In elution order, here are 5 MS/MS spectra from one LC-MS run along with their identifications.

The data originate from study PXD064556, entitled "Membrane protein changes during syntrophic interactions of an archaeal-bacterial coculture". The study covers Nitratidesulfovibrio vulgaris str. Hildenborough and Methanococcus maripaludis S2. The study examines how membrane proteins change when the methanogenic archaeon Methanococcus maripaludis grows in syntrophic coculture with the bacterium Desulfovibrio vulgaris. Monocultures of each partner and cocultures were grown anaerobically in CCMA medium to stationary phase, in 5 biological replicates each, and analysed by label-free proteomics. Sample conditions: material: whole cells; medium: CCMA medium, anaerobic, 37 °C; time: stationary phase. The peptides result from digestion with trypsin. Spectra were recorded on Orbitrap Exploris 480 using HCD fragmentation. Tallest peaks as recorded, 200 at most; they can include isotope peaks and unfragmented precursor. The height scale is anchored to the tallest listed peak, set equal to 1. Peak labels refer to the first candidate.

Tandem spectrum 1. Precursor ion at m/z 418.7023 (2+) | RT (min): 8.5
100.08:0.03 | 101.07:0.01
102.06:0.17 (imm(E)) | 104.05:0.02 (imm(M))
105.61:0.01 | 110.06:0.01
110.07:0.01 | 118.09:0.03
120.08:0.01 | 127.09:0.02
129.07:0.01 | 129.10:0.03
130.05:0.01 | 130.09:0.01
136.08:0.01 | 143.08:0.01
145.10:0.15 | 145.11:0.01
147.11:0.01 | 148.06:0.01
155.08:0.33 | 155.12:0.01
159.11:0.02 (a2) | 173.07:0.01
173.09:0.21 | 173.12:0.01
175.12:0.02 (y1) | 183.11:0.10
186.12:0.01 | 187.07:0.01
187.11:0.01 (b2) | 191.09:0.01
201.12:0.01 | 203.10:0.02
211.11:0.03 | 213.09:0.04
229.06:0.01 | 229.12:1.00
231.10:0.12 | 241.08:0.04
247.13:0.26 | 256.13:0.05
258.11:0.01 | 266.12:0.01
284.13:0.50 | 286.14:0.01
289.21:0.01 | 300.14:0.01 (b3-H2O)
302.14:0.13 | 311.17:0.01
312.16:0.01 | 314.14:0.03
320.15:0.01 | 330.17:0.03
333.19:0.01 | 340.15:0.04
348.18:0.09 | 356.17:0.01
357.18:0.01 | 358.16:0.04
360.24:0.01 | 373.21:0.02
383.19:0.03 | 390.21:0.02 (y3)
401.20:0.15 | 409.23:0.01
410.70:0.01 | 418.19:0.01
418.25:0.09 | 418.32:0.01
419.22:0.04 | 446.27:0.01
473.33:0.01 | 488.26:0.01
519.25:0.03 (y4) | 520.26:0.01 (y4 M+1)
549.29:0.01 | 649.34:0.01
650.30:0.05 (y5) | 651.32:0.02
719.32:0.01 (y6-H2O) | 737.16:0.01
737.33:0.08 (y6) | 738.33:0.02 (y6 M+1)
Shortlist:
1) VSMETNR [very likely, 90%]

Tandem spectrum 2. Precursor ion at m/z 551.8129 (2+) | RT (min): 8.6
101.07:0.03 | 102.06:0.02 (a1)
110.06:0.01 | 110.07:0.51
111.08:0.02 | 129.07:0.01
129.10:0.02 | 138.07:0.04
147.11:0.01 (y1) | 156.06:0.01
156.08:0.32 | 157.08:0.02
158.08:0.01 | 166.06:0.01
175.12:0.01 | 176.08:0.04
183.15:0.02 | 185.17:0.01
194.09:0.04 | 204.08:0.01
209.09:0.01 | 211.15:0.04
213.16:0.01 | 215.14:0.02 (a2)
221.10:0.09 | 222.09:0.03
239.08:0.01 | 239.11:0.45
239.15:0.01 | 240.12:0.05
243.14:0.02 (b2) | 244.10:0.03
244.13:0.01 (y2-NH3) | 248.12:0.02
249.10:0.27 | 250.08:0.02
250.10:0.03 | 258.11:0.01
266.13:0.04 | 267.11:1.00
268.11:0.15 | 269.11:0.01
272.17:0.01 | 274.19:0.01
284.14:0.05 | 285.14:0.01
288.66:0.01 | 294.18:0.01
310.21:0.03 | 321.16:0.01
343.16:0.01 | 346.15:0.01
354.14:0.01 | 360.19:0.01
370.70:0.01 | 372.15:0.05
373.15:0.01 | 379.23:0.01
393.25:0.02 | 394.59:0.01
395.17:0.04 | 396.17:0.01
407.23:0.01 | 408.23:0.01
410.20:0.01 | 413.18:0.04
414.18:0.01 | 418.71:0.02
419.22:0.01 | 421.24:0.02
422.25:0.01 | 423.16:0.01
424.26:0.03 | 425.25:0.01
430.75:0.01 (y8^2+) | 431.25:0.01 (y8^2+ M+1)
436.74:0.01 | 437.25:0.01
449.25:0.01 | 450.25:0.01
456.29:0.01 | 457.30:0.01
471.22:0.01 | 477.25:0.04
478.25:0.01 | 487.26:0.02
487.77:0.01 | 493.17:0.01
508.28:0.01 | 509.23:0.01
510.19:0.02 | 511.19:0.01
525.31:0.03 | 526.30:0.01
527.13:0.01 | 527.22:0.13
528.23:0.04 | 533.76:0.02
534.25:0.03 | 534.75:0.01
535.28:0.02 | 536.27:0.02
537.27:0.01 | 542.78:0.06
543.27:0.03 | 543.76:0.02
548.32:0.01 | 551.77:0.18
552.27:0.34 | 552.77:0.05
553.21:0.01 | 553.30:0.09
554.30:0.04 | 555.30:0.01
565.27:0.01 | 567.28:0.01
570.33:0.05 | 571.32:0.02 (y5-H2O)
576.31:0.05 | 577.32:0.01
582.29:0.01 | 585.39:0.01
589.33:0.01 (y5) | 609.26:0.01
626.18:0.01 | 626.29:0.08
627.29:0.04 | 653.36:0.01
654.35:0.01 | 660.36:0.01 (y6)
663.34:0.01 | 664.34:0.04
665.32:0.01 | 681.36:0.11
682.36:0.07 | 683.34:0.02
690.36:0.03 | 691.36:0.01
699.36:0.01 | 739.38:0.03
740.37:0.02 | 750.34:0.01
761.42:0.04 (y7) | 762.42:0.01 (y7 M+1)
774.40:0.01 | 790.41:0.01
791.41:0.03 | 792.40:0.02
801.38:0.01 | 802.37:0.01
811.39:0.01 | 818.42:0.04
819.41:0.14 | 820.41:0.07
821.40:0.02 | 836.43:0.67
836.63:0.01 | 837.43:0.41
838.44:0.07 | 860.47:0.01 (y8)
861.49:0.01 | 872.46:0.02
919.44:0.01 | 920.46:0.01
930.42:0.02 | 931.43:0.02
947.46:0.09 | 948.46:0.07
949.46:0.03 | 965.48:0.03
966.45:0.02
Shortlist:
1) ELVTAAEKNK [very likely, 90%]

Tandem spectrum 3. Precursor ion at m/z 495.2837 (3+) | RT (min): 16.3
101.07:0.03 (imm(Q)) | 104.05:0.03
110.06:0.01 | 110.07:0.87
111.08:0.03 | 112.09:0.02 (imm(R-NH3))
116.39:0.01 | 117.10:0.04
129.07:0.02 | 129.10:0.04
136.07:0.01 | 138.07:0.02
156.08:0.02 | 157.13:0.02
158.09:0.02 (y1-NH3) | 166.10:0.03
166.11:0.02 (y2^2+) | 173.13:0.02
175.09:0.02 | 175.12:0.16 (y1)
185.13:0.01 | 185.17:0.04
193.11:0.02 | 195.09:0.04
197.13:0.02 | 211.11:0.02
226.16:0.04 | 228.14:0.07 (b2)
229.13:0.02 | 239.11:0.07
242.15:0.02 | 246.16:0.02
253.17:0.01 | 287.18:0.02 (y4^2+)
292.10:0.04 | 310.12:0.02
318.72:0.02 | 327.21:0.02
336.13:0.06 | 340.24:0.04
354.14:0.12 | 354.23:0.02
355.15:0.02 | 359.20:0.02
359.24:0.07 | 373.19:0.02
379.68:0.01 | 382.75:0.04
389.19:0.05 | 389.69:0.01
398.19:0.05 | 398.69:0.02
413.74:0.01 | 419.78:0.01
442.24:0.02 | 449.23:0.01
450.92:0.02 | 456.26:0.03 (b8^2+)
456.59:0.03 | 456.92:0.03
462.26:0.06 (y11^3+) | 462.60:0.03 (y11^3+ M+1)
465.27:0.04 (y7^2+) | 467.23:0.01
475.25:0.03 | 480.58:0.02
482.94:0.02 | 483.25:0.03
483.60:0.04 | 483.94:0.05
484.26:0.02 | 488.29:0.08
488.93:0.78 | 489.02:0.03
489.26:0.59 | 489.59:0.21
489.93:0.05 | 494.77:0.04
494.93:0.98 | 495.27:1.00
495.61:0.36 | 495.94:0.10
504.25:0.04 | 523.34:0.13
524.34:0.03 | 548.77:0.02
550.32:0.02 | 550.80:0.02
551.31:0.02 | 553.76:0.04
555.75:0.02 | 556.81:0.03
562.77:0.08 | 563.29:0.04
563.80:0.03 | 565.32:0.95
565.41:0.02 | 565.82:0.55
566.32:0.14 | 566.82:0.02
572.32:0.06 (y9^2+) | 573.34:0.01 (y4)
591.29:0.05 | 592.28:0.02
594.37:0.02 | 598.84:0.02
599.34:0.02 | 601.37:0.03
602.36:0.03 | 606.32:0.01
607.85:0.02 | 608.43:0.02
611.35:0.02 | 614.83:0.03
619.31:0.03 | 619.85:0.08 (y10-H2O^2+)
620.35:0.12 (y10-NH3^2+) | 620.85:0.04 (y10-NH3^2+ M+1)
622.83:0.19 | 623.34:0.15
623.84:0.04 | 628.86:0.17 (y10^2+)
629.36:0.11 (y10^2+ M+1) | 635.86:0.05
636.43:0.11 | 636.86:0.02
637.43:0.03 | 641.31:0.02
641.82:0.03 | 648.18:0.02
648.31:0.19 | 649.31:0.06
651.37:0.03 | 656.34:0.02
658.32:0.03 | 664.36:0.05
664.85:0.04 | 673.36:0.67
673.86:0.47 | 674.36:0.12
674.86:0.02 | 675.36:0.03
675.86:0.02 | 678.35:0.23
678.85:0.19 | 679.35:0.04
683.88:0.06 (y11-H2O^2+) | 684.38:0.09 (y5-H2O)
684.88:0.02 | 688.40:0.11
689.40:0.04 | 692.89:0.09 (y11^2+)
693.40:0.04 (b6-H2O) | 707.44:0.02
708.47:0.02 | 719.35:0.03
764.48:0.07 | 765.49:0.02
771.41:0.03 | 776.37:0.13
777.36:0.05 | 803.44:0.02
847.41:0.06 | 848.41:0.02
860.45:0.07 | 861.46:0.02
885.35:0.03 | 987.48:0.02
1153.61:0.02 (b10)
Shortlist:
1) VQLVDRAELERR [very likely, 85%]
Likely also present: HTDLRGDSLELAR, 3+, precursor 494.93. Ions: b2 at 239.11, y2 at 246.16, b3 at 354.14, y3 at 359.24, y4 at 488.29, y5 at 601.37, y6 at 688.40, y8 at 860.45

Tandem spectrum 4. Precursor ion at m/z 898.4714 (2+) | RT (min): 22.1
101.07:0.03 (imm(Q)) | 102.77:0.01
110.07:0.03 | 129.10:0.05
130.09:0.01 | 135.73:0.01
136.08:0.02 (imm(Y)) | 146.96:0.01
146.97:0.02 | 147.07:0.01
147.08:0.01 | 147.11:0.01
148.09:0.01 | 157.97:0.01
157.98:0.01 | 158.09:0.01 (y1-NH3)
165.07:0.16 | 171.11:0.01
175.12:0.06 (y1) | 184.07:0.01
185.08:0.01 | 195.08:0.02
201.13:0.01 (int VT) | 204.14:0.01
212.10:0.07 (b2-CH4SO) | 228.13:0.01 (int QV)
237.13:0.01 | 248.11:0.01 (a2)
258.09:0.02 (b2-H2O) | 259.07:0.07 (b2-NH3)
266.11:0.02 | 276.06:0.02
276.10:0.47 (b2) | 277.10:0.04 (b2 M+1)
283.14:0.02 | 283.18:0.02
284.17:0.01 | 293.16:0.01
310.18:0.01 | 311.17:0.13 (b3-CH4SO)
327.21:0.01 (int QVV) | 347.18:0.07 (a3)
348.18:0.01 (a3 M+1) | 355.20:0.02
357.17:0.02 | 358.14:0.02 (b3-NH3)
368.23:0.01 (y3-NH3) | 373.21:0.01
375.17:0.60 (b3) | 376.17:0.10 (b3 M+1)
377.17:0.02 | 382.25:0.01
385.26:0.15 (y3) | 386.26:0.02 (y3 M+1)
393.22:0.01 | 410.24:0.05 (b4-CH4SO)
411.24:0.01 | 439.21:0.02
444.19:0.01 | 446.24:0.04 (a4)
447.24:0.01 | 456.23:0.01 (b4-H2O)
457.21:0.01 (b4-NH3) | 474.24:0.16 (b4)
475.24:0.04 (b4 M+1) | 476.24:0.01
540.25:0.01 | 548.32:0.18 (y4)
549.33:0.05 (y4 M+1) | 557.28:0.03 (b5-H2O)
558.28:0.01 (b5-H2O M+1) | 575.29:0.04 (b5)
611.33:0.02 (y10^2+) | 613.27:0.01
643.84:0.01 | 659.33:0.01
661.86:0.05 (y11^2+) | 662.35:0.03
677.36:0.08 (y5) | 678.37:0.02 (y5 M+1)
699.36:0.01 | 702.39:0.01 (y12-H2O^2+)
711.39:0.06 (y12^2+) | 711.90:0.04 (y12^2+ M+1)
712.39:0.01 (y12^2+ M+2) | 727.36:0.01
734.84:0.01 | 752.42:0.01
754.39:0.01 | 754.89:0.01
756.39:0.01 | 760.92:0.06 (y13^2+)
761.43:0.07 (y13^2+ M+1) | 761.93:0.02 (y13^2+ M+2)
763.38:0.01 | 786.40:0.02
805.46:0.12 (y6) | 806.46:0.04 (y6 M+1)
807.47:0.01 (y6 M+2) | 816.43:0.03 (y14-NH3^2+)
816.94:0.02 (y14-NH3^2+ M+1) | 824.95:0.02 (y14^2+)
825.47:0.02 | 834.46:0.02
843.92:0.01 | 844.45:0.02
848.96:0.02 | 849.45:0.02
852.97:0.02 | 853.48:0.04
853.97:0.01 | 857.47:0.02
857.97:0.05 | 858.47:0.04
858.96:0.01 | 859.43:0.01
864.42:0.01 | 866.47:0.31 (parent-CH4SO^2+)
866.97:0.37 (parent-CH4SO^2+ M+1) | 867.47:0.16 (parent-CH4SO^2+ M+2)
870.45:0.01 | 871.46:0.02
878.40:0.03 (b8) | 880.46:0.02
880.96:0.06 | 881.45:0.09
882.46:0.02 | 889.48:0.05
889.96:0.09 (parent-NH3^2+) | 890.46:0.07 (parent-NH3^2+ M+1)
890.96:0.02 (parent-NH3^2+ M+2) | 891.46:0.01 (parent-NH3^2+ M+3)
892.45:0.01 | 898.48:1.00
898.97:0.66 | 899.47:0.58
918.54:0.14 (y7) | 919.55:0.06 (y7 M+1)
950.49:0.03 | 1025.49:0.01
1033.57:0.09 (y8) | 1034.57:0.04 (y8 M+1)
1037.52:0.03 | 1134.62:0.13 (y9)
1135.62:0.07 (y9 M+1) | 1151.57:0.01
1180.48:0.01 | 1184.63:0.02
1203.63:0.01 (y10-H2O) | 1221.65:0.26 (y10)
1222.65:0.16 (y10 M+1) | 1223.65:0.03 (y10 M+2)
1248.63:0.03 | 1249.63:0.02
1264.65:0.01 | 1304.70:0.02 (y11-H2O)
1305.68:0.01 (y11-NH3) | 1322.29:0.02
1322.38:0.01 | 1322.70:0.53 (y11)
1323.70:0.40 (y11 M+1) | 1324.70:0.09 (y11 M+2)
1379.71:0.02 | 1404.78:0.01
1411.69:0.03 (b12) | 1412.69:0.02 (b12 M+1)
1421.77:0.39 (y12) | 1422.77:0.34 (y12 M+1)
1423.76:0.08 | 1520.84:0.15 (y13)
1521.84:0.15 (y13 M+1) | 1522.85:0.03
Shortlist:
1) M(ox)QVVTSTDIKEYPLR [near certain, 99%]

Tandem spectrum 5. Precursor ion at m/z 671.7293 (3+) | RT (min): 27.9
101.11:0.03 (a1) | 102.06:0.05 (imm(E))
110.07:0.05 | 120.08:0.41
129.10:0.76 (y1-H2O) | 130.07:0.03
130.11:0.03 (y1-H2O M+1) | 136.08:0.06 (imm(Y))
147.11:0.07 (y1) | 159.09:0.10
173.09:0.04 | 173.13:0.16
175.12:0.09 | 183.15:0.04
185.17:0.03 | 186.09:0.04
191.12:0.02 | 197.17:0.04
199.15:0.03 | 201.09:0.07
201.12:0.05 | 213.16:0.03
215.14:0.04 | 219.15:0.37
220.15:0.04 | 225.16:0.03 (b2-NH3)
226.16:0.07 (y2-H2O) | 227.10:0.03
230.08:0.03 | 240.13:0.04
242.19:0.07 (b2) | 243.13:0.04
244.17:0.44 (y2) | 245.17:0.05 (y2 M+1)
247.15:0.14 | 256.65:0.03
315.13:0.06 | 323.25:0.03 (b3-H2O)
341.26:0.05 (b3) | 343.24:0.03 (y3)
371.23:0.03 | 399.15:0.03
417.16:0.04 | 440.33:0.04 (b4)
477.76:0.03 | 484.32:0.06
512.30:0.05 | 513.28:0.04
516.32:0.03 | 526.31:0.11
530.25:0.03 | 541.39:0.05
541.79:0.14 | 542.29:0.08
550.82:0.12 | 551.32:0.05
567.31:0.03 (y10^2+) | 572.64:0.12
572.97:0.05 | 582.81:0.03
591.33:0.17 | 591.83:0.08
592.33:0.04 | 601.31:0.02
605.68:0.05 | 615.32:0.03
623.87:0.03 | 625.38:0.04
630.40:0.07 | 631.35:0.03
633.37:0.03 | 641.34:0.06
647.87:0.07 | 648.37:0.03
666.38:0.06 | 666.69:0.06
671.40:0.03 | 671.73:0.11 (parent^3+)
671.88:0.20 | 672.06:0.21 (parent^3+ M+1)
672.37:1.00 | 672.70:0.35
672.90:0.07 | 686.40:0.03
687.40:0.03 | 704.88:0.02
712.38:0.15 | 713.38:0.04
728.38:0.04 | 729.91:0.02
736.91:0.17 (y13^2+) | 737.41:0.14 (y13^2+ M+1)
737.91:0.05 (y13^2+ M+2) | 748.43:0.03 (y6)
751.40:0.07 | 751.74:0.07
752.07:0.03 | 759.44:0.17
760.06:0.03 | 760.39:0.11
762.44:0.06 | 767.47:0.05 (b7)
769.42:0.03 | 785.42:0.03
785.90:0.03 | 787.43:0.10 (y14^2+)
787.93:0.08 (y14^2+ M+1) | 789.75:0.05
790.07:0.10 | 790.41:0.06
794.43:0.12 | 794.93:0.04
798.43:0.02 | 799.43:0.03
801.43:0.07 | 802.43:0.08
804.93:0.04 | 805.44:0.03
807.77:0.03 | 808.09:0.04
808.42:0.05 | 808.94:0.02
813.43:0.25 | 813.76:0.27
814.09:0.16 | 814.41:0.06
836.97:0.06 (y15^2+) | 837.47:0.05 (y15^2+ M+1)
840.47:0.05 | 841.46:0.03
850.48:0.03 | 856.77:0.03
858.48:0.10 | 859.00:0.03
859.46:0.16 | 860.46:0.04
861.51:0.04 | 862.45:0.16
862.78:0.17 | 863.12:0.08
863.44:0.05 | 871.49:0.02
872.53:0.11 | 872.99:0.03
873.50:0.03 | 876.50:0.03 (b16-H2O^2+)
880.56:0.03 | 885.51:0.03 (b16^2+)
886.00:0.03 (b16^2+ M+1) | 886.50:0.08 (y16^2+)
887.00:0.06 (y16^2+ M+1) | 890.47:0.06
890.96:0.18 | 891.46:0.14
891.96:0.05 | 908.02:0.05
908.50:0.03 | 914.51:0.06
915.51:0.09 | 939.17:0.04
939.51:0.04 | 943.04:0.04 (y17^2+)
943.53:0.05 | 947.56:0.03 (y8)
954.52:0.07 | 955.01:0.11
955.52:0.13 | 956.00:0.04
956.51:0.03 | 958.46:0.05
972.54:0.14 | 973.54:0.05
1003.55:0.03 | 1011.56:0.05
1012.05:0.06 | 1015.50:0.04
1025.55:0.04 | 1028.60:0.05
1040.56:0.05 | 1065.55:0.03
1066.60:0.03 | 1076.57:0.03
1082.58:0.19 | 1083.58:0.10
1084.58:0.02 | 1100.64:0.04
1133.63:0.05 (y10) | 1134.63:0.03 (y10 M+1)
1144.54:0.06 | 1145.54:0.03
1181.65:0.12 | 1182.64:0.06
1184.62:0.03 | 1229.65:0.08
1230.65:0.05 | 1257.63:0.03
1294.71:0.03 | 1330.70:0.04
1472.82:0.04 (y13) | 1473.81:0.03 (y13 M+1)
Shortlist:
1) KLVVTPEIGEAKEYLVPK [very likely, 90%]
Likely also present: VFADTELKGDAGWIVGANKADTHLR, 4+, precursor 671.85. Ions: y1 at 175.12, b2 at 247.15, y4 at 526.31, y5 at 641.34, y6 at 712.38, y7 at 840.47, y8 at 954.52, y9 at 1025.55, y10 at 1082.58, y11 at 1181.65